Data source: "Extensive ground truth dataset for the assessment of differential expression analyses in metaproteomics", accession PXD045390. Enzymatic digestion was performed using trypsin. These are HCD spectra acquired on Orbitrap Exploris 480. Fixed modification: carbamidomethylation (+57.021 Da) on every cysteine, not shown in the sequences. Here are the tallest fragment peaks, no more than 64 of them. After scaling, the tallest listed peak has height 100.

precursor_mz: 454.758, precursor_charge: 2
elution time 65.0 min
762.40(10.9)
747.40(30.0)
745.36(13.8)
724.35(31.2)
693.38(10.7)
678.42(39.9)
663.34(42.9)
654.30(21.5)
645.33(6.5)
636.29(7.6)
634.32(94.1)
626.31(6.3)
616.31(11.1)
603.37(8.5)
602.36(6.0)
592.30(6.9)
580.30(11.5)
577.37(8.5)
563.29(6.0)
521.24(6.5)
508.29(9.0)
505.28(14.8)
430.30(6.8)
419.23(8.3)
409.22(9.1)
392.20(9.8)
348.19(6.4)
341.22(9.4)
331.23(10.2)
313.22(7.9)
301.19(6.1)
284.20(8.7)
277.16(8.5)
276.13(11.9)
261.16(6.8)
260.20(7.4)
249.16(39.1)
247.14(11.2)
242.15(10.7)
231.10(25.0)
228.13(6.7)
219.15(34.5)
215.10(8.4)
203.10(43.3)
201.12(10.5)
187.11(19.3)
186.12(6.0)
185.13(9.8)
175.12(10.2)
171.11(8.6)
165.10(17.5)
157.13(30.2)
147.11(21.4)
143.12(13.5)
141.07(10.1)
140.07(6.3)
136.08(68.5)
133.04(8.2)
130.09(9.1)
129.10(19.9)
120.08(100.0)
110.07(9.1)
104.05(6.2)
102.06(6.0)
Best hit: TETFVALK (prob. 50%) / TETFVAIK (prob. 50%)
Neutral mass: 907.501 Da
Fragment ions (best match): immonium E at 102.06 | immonium F at 120.08 | y(1)-H2O at 129.10 | y(1)-NH3 at 130.09 | y(1) at 147.11 | a(2) at 203.10 | b(2) at 231.10 | y(2) at 260.20 | internal VAL at 284.20 | y(3)-H2O at 313.22 | y(3) at 331.23 | internal TFV at 348.19 | internal TFVA at 419.23 | y(4) at 430.30 | y(5) at 577.37 | y(6) at 678.42 | b(7) at 762.40
Probable second peptide in the scan: YLEGFGPK [z=2] - b(2) at 277.16 | y(3) at 301.19 | y(5) at 505.28 | y(6) at 634.32 | y(7) at 747.40